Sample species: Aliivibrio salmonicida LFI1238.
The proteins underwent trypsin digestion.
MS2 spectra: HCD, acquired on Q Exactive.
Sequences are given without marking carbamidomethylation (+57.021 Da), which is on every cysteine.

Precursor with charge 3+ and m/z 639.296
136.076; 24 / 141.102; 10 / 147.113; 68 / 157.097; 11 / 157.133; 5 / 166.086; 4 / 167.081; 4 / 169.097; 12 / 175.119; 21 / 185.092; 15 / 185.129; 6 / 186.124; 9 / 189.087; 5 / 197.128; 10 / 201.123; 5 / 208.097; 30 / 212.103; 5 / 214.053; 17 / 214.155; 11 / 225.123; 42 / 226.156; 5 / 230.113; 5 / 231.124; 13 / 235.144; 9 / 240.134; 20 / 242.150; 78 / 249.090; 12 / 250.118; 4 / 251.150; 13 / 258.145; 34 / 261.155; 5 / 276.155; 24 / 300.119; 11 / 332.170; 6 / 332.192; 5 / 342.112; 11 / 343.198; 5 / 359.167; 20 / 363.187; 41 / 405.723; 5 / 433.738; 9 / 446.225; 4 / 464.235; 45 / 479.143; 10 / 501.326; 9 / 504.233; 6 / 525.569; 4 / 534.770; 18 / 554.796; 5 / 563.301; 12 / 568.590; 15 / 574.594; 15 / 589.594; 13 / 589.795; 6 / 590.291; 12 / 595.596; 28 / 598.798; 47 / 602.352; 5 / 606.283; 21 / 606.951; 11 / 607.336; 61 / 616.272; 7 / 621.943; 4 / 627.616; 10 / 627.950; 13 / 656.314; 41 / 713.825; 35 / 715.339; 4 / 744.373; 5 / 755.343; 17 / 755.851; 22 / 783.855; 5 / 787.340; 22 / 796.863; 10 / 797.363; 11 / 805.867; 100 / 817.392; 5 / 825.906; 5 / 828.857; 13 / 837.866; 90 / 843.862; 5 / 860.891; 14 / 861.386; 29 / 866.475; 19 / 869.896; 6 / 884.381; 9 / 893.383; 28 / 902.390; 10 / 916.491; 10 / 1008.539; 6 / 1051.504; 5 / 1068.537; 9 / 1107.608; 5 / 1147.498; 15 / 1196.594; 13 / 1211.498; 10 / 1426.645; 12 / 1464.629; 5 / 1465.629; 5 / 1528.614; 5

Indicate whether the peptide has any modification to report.
Yes, this peptide has oxidation on M4.

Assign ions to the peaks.
147.113 → y1 +K
276.155 → y2 +E
363.187 → y3 +S
464.235 → y4 +T
563.301 → y5 +V
866.475 → y7 +RF
433.738 → y7(2+)
1068.537 → y9 +SD
534.770 → y9(2+)
1196.594 → y10 +Q
598.798 → y10(2+)
656.314 → y11(2+) +D
1426.645 → y12 +D
713.825 → y12(2+)
787.340 → y13(2+) +M[Oxidation]
837.866 → y14(2+) +T
242.150 → b2 +IQ
343.198 → b3 +T
258.145 → y2-18
446.225 → y4-18
1051.504 → y9-17
589.795 → y10-18(2+)
590.291 → y10-17(2+)
755.343 → y13-64(2+)
805.867 → y14-64(2+)
828.857 → y14-18(2+)
893.383 → y15-17(2+)
225.123 → b2-17
214.155 → a2
189.087 → internal TS
201.123 → internal VT
212.103 → internal QT-18
230.113 → internal QT
249.090 → internal TM[Oxidation]
359.167 → internal SDR
479.143 → internal TM[Oxidation]DD
755.851 → y13-64(2+) M+1

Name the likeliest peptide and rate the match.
{"IQTM[Oxidation]DDQSDRFVTSEK": "99%"}